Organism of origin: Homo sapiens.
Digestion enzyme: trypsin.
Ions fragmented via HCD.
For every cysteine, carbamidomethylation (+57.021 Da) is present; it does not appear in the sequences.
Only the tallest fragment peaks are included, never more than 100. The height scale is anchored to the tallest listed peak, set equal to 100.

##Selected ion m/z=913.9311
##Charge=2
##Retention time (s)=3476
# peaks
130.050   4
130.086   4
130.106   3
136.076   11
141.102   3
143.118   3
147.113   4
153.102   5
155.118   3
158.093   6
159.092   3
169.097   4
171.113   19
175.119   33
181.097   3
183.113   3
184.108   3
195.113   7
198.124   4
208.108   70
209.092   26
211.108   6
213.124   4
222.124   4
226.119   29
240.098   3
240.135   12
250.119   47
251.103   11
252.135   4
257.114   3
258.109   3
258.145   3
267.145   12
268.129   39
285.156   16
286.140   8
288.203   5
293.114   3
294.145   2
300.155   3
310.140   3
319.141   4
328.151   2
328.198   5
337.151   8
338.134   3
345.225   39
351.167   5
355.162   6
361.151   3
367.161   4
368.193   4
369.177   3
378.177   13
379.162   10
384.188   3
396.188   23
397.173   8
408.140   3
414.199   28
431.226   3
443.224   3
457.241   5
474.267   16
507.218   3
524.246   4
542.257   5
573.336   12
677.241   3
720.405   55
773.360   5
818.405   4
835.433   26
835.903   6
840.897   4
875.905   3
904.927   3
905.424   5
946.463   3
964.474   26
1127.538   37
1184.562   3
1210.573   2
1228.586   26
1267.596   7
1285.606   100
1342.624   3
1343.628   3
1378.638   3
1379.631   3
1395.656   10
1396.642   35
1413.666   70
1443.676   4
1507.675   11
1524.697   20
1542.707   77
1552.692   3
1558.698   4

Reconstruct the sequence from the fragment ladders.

The precursor is at m/z 913.9311, its charge is 2+, and its neutral mass is 1825.848 Da.

From a start of water plus a proton (19.018), the y ions read from the C-terminal end:
y1 175.119: +156.101 = R
y2 288.203: +113.084 = L/I
y3 345.225: +57.022 = G
y4 474.267: +129.042 = E
y5 573.336: +99.069 = V
y6 720.405: +147.069 = F
y7 835.433: +115.028 = D
y8 964.474: +129.041 = E
y9 1127.538: +163.064 = Y
y10 1228.586: +101.048 = T
y11 1285.606: +57.020 = G
y12 1413.666: +128.060 = Q
y13 1542.707: +129.041 = E
Remainder from the last y ion to MH+: 284.15 = maybe Q + R; order not shown

Series: b; read from: N-terminus; start: a proton (1.007):
b2 285.156: +284.149 = maybe Q + R; order not shown
b3 414.199: +129.043 = E
b4 542.257: +128.058 = Q

Combined: [284.149]EQGTYEDFVEGLR. These steps give only the mass of each gap. L is written for L/I.

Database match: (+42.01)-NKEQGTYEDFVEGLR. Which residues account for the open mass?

284.149: (+42.01)-NK, 284.148 by calculation
Whole peptide: calculated 1825.848 Da, measured 1825.848.

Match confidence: 0.99
Peaks accounted for:
- 175.119: y1
- 288.203: y2
- 345.225: y3
- 474.267: y4
- 573.336: y5
- 720.405: y6
- 835.433: y7
- 964.474: y8
- 1127.538: y9
- 1228.586: y10
- 1285.606: y11
- 1413.666: y12
- 1542.707: y13
- 835.903: y14^2
- 285.156: b2
- 414.199: b3
- 542.257: b4
- 158.093: y1-NH3
- 328.198: y3-NH3
- 457.241: y4-NH3
- 818.405: y7-NH3
- 946.463: y8-H2O
- 1210.573: y10-H2O
- 1267.596: y11-H2O
- 1395.656: y12-H2O
- 1396.642: y12-NH3
- 1524.697: y13-H2O
- 267.145: b2-H2O
- 268.129: b2-NH3
- 396.188: b3-H2O
- 397.173: b3-NH3
- 524.246: b4-H2O
- 904.927: precursor-H2O^2
- 905.424: precursor-NH3^2
- 143.118: internal GL-CO
- 171.113: internal GL
- 240.098: internal EQ-H2O
- 240.135: internal KE-H2O
- 258.109: internal EQ
- 258.145: internal KE
- 286.140: internal VEG
- 293.114: internal YE
- 300.155: internal EGL
- 408.140: internal YED
- 443.224: internal KEQG
- 136.076: immonium Y